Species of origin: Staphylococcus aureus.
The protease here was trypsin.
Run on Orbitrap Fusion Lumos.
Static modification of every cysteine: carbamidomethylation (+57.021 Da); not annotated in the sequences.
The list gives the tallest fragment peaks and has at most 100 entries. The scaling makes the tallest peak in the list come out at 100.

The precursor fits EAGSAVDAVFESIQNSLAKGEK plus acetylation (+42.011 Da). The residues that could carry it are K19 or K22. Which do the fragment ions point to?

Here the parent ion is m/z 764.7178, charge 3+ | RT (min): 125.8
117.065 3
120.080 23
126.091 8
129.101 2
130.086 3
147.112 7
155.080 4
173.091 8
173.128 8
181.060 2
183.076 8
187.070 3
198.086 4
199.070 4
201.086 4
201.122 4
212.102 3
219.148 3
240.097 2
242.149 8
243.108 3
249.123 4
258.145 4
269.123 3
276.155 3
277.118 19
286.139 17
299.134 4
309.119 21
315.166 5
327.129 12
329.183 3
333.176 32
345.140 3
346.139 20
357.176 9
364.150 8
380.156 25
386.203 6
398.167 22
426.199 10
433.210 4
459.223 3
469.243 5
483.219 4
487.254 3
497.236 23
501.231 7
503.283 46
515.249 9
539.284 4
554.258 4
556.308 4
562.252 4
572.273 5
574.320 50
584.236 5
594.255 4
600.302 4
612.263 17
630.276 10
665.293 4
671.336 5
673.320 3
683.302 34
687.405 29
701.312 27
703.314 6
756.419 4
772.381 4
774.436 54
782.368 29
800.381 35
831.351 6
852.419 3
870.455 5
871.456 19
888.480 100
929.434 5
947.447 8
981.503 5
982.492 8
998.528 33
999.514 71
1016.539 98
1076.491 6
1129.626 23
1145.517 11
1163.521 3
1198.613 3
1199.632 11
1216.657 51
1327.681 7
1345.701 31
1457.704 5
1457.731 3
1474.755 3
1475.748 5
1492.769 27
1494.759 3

The site is K19, that is, EAGSAVDAVFESIQNSLAK[Acetyl]GEK. Placement on K19 fits y1 at 147.112, y2 at 276.155 and y3 at 333.176; placement on K22 does not.

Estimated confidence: probable
Peak assignments: 120.080 (imm. F) | 126.091 (imm. K(ac)-NH3) | 129.101 (y1-H2O) | 130.086 (y1-NH3) | 147.112 (y1) | 173.091 (a2) | 173.128 (int. SI-CO) | 183.076 (b2-H2O) | 187.070 (int. DA) | 201.086 (b2) | 201.122 (int. SI) | 240.097 (b3-H2O) | 242.149 (int. IQ) | 243.108 (int. QN) | 249.123 (int. FE-CO) | 258.145 (y2-H2O) | 276.155 (y2) | 277.118 (int. FE) | 286.139 (int. AVD) | 315.166 (y3-H2O) | 327.129 (b4-H2O) | 329.183 (int. SIQ) | 333.176 (y3) | 345.140 (b4) | 346.139 (int. FES-H2O) | 357.176 (int. K[Acetyl]GE) | 364.150 (int. FES) | 386.203 (int. NSLA) | 398.167 (b5-H2O) | 433.210 (int. DAVF) | 487.254 (a6) | 497.236 (b6-H2O) | 503.283 (y4) | 515.249 (b6) | 556.308 (y5-H2O) | 574.320 (y5) | 612.263 (b7-H2O) | 630.276 (b7) | 673.320 (a8) | 683.302 (b8-H2O) | 687.405 (y6) | 701.312 (b8) | 756.419 (y7-H2O) | 772.381 (a9) | 774.436 (y7) | 782.368 (b9-H2O) | 800.381 (b9) | 871.456 (y8-NH3) | 888.480 (y8) | 929.434 (b10-H2O) | 947.447 (b10) | 998.528 (y9-H2O) | 999.514 (y9-NH3) | 1016.539 (y9) | 1076.491 (b11) | 1129.626 (y10) | 1145.517 (b12-H2O) | 1163.521 (b12) | 1199.632 (y11-NH3) | 1216.657 (y11) | 1327.681 (y12-H2O) | 1345.701 (y12) | 1474.755 (y13-H2O) | 1475.748 (y13-NH3) | 1492.769 (y13)